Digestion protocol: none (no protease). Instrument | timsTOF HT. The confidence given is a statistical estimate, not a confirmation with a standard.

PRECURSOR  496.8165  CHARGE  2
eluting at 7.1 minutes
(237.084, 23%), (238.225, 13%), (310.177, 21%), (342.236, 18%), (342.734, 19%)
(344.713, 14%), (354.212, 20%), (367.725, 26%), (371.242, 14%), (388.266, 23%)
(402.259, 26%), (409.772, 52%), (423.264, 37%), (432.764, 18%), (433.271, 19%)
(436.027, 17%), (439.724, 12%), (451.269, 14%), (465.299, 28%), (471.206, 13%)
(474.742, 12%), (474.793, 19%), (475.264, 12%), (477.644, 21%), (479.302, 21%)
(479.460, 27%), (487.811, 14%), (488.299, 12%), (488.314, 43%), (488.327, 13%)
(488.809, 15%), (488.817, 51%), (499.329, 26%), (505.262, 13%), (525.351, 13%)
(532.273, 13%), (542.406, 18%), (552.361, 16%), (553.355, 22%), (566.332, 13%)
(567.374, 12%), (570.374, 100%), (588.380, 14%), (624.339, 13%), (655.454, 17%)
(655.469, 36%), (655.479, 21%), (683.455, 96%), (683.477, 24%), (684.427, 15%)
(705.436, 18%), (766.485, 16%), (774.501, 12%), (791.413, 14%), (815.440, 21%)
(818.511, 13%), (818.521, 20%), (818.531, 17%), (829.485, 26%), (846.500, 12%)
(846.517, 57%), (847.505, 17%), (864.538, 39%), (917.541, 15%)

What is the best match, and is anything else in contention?
RTLKALYK, probability 95%

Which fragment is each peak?
310.177 (y2); 342.236 (b6++); 354.212 (b3-NH3); 371.242 (b3); 423.264 (y3); 487.811 (p-H2O++); 488.299 (p-NH3++); 499.329 (b4); 552.361 (b5-H2O); 553.355 (b5-NH3); 570.374 (b5); 683.455 (b6); 818.511 (y7-H2O); 818.531 (a7); 829.485 (b7-NH3); 846.517 (b7)

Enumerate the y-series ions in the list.
y2 and y3.